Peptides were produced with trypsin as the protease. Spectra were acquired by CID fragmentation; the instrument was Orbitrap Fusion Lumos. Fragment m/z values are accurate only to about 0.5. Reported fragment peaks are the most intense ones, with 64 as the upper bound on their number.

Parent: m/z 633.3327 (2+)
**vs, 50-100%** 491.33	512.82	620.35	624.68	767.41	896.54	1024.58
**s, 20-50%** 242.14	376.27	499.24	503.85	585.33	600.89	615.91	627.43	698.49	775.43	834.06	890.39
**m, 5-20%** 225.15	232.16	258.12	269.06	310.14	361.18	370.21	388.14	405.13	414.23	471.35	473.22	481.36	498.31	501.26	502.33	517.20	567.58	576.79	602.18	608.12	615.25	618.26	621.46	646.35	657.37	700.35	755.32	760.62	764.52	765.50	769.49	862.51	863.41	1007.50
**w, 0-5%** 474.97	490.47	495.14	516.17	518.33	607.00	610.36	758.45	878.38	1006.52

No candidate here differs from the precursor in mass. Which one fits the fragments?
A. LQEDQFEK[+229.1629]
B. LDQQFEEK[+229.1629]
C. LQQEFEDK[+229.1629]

C, LQQEFEDK[+229.1629].

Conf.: near certain, 99%
Assignments:
1024.58  y6
767.41  y4
512.82  y6++
620.35  y3
491.33  y2
896.54  y5
624.68  precursor-H2O++
376.27  y1
499.24  b4
775.43  b6
242.14  b2
890.39  b7
646.35  b5
1007.50  y6-NH3
370.21  b3
621.46  y3 isotope
576.79  y7++
473.22  y2-H2O
481.36  b4-H2O
225.15  b2-NH3
758.45  b6-NH3
878.38  y5-H2O
1006.52  y6-H2O